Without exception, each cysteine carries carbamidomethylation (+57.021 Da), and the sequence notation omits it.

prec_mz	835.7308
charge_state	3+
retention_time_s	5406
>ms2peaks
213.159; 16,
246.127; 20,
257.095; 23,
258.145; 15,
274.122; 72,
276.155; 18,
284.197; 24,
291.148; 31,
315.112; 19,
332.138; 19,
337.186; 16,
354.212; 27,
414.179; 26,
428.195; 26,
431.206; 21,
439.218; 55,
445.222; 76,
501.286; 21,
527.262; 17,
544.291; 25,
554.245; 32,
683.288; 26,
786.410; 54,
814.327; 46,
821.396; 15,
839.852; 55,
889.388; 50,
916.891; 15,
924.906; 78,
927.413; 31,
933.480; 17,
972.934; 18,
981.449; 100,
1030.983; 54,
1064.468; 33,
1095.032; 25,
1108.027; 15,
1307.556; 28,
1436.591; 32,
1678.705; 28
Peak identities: 276.155 y2 +EK, 439.218 y3 +Y, 554.245 y4 +D, 683.288 y5 +E, 814.327 y6 +M, 927.413 y7 +L, 1064.468 y8 +H, 1307.556 y10 +NE, 1436.591 y11 +E, 1678.705 y13 +NQ, 839.852 y13 2+, 889.388 y14 2+ +V, 924.906 y15 2+ +A, 981.449 y16 2+ +L, 1030.983 y17 2+ +V, 274.122 b2 +IC, 445.222 b3 +K[+43.0058], 544.291 b4 +V, 258.145 y2-H2O, 972.934 y16-NH3 2+, 1108.027 y18-NH3 2+, 428.195 b3-NH3, 527.262 b4-NH3, 246.127 a2, 213.159 internal VL, 284.197 internal VLA, 332.138 internal CK[+43.0058], 431.206 internal CK[+43.0058]V
Candidate: ICK[+43.0058]VLAVNQENEHLMEDYEK (confidence 0.70); else [+43.0058]-ICKVLAVNQENEHLMEDYEK (confidence 0.30)
Localization is not certain.
From protein: Alpha-actinin-4 (ACTN4, O43707)
Location: 281-300

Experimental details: Source organism: Homo sapiens. Digestion enzyme: trypsin. Fragmented by HCD.